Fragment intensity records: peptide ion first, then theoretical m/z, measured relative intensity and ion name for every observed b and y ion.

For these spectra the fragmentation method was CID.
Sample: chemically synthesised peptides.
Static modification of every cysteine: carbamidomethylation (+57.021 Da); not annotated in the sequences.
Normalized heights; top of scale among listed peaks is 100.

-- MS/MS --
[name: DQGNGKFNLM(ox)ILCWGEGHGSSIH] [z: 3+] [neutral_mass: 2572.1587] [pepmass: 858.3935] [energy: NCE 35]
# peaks
319.156 / 5 = y_6++
347.667 / 7 = y_7++
356.193 / 7 = y_3
374.175 / 2 = b_7++
412.188 / 2 = y_8++
415.157 / 5 = b_4
440.699 / 9 = y_9++
443.225 / 7 = y_4
472.179 / 5 = b_5
487.738 / 5 = b_9++
500.246 / 28 = y_5
533.739 / 14 = y_10++
561.256 / 12 = b_10++
600.274 / 12 = b_6
613.754 / 21 = y_11++
617.798 / 16 = b_11++
637.305 / 12 = y_6
670.296 / 26 = y_12++
674.340 / 14 = b_12++
694.327 / 51 = y_7
726.838 / 19 = y_13++
747.342 / 14 = b_7
754.355 / 7 = b_13++
800.356 / 19 = y_14++
823.369 / 42 = y_8
847.395 / 26 = b_14++
875.906 / 9 = b_15++
880.391 / 72 = y_9
913.919 / 21 = y_16++
940.427 / 12 = b_16++
968.938 / 5 = b_17++
974.469 / 14 = b_9
987.453 / 35 = y_17++
1037.467 / 35 = b_18++
1051.501 / 16 = y_18++
1065.978 / 12 = b_19++
1066.470 / 65 = y_10
1080.012 / 16 = y_19++
1109.494 / 14 = b_20++
1121.504 / 19 = b_10
1137.033 / 12 = y_20++
1153.010 / 16 = b_21++
1165.544 / 40 = y_21++
1209.552 / 100 = b_22++
1226.501 / 49 = y_11
1229.573 / 2 = y_22++
1234.589 / 12 = b_11
1339.585 / 16 = y_12
1347.673 / 12 = b_12
1452.669 / 7 = y_13
1507.703 / 5 = b_13
1693.782 / 2 = b_14
1879.847 / 2 = b_16

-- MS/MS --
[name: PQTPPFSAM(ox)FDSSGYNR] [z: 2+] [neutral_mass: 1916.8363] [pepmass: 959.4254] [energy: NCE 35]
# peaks
327.166 / 15 = b_3
509.247 / 5 = y_4
596.279 / 5 = y_5
668.340 / 6 = b_6
683.311 / 45 = y_6
747.820 / 13 = y_13++
755.372 / 8 = b_7
796.346 / 100 = y_14++
798.338 / 11 = y_7
826.409 / 5 = b_8
846.870 / 69 = y_15++
910.899 / 3 = y_16++
945.406 / 10 = y_8
1092.442 / 10 = y_9
1120.513 / 2 = b_10
1163.479 / 15 = y_10
1235.540 / 21 = b_11
1250.511 / 16 = y_11
1397.579 / 3 = y_12
1494.632 / 11 = y_13
1591.685 / 45 = y_14
1629.689 / 5 = b_15
1692.732 / 13 = y_15

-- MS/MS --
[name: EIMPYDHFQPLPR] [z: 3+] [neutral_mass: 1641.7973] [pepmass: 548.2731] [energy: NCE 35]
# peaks
241.658 / 2 = y_4++
243.134 / 2 = b_2
374.174 / 1 = b_3
447.751 / 3 = y_7++
482.309 / 16 = y_4
505.264 / 5 = y_8++
517.226 / 2 = b_8++
586.796 / 3 = y_9++
635.322 / 100 = y_10++
700.843 / 23 = y_11++

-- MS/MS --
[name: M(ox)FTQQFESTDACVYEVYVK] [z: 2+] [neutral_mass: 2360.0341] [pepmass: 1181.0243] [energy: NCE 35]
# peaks
396.159 / 5 = b_3
409.245 / 68 = y_3
508.313 / 32 = y_4
524.217 / 8 = b_4
637.356 / 43 = y_5
652.276 / 26 = b_5
673.818 / 3 = y_11++
717.334 / 7 = y_12++
781.856 / 19 = y_13++
799.344 / 24 = b_6
800.419 / 100 = y_6
855.390 / 3 = y_14++
899.487 / 31 = y_7
919.419 / 16 = y_15++
928.387 / 62 = b_7
983.449 / 15 = y_16++
1015.419 / 20 = b_8
1033.972 / 1 = y_17++
1059.518 / 66 = y_8
1116.467 / 19 = b_9
1130.555 / 50 = y_9
1231.494 / 16 = b_10
1245.582 / 51 = y_10
1302.531 / 20 = b_11
1346.630 / 50 = y_11
1433.662 / 92 = y_12
1462.561 / 14 = b_12
1561.630 / 22 = b_13
1562.704 / 95 = y_13
1709.773 / 32 = y_14
1724.693 / 8 = b_14
1837.831 / 15 = y_15
1853.736 / 7 = b_15
1952.804 / 8 = b_16

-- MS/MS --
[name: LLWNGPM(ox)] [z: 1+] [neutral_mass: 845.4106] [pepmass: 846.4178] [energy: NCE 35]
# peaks
263.106 / 30 = y_2
320.127 / 35 = y_3
413.255 / 5 = b_3
434.170 / 52 = y_4
527.298 / 32 = b_4
584.319 / 31 = b_5
620.250 / 100 = y_5
681.372 / 7 = b_6
733.334 / 5 = y_6

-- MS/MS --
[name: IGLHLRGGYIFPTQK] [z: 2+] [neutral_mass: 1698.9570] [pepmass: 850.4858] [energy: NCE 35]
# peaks
275.171 / 1 = y_2
376.219 / 3 = y_3
421.256 / 2 = b_4
473.272 / 23 = y_4
484.277 / 2 = b_9++
534.340 / 2 = b_5
540.819 / 3 = b_10++
583.819 / 1 = y_10++
614.353 / 10 = b_11++
620.340 / 17 = y_5
640.362 / 2 = y_11++
662.880 / 4 = b_12++
690.441 / 6 = b_6
708.891 / 6 = y_12++
713.404 / 5 = b_13++
733.424 / 4 = y_6
747.462 / 3 = b_7
765.433 / 5 = y_13++
777.433 / 13 = b_14++
793.944 / 5 = y_14++
804.484 / 8 = b_8
896.488 / 2 = y_7
953.509 / 3 = y_8
967.547 / 9 = b_9
1010.531 / 6 = y_9
1080.631 / 36 = b_10
1166.632 / 4 = y_10
1227.700 / 100 = b_11
1279.716 / 4 = y_11
1324.752 / 2 = b_12
1425.800 / 7 = b_13
1553.859 / 2 = b_14

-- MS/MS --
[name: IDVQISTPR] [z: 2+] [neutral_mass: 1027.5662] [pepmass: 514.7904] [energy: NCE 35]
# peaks
175.119 / 2 = y_1
229.118 / 17 = b_2
230.629 / 3 = y_4++
272.172 / 31 = y_2
328.187 / 16 = b_3
351.201 / 2 = y_6++
373.219 / 45 = y_3
400.735 / 36 = y_7++
456.245 / 31 = b_4
458.248 / 2 = y_8++
460.251 / 100 = y_4
569.329 / 48 = b_5
573.336 / 63 = y_5
656.361 / 19 = b_6
701.394 / 45 = y_6
757.409 / 7 = b_7
800.462 / 27 = y_7
915.489 / 7 = y_8